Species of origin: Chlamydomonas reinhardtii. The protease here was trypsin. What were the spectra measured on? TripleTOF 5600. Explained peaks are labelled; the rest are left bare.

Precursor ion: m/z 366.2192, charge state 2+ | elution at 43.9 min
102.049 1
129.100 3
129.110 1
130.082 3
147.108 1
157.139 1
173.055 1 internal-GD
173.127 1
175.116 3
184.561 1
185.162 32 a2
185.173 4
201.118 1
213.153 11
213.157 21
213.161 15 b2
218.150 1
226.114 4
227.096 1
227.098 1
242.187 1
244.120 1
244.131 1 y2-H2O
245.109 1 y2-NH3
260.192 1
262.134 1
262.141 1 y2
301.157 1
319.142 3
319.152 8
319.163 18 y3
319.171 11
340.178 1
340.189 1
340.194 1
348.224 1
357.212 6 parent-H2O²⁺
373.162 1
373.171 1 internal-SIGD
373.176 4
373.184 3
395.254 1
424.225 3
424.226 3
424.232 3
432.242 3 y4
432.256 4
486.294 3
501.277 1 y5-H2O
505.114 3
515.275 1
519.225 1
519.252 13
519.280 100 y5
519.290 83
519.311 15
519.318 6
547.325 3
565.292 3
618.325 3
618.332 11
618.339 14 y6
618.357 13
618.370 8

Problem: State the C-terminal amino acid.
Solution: K, lysine.

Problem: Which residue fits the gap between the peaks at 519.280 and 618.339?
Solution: Difference 99.059, in line with valine (V) (residue mass 99.068).

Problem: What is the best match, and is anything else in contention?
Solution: LVSIGDK, 95%

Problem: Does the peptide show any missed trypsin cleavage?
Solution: No, none.

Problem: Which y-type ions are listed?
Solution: y2, y3, y4, y5 and y6.

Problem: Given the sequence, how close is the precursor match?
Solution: Computed m/z 366.2185, giving +1.8 ppm error.

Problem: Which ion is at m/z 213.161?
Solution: The ion observed at m/z 213.161 is b2. It represents the first 2 residues (LV), charge 1+.